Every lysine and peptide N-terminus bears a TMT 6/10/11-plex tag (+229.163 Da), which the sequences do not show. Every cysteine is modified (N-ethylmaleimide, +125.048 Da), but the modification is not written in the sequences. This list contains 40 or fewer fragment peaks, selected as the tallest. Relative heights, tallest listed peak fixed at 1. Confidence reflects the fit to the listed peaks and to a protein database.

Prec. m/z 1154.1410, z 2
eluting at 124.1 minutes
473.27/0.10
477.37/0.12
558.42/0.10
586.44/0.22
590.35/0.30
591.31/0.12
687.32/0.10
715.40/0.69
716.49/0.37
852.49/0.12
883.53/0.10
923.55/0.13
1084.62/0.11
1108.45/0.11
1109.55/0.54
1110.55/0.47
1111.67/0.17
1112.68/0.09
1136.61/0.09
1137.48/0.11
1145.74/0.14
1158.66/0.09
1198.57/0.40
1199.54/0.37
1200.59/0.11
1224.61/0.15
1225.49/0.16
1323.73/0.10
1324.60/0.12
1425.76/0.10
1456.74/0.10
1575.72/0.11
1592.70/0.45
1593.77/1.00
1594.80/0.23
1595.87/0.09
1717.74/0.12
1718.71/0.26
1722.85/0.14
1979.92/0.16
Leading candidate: VSGLEPATVDWAFDLTK
Posterior probability: 99%
Formula: C101[13C]8H169N21[15N]2O31
Theoretical neutral mass: 2306.2564 Da
Precursor error: +4.8 ppm
Intensity explained: 61%
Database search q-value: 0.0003
Source protein: N-alpha-acetyltransferase 40 (Naa40, Q8VE10)
Position in protein: 62-78
Observed mass: 2306.267 Da
Order not shown by the fragments: V1-G3, P6-A7, F13-D14, T16-K17
Labelled peaks:
m/z 477.37: y2
m/z 590.35: y3
m/z 852.49: y5
m/z 923.55: y6
m/z 1109.55: y7
m/z 1224.61: y8
m/z 1323.73: y9
m/z 1592.70: y12
m/z 473.27: b3
m/z 586.44: b4
m/z 715.40: b5
m/z 883.53: b7
m/z 1198.57: b10
m/z 1717.74: b14
m/z 1575.72: y12-17
m/z 558.42: a4
m/z 687.32: a5 or y4-18
m/z 591.31: y3 iso1
m/z 716.49: b5 iso1
m/z 1110.55: y7 iso1
m/z 1199.54: b10 iso1

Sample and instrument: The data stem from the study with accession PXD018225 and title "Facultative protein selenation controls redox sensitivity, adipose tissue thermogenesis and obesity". Species of origin: Mus musculus. For digestion, trypsin was used. Measured on LTQ Orbitrap Velos (CID). Fragment m/z values are accurate only to about 0.5.